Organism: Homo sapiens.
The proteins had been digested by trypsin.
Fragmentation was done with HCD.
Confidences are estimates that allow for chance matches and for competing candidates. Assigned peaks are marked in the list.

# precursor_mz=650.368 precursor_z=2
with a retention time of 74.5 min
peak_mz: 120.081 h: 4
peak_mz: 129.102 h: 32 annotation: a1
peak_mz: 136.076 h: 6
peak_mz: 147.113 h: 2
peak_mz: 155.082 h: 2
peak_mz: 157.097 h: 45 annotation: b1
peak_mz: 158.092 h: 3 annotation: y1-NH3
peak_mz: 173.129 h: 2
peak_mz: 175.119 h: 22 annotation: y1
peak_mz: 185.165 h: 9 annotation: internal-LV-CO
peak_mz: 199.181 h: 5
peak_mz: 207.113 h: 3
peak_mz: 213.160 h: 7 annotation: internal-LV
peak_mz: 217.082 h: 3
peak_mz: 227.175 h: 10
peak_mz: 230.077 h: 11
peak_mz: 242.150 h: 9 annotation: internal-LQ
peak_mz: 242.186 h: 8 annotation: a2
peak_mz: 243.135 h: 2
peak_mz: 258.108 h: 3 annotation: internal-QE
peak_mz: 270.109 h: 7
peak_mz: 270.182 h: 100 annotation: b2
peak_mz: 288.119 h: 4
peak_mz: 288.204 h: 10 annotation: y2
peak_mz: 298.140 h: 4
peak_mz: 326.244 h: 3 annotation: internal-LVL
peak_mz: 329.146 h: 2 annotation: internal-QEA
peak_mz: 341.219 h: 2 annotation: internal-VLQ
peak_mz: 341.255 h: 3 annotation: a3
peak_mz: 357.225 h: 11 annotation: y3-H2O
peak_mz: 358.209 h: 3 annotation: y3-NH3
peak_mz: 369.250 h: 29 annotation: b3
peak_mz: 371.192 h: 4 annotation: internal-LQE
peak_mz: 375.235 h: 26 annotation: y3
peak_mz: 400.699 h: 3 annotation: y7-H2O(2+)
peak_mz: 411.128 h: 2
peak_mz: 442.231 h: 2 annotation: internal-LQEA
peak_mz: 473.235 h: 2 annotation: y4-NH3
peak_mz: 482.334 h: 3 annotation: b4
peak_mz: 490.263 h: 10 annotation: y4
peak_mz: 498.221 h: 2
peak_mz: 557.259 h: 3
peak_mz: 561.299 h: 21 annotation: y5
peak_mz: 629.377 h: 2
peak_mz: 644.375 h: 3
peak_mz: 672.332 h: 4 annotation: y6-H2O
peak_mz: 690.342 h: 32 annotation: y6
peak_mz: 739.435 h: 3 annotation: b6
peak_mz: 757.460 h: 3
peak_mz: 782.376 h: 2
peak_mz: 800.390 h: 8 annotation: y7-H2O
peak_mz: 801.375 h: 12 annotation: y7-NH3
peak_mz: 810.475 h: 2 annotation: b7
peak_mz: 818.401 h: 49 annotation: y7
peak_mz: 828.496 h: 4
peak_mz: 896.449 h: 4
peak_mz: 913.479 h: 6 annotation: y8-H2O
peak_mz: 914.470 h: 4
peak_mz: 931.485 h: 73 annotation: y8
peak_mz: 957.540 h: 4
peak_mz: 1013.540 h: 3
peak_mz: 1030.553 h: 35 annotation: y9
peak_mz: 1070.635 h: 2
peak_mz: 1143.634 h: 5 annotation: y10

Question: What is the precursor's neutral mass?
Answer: 1298.721 Da [(m/z − 1.00728) × 2].

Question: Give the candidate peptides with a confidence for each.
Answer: (carb)-LLVLQEADSIR, probability 99%

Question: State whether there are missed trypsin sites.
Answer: No, none.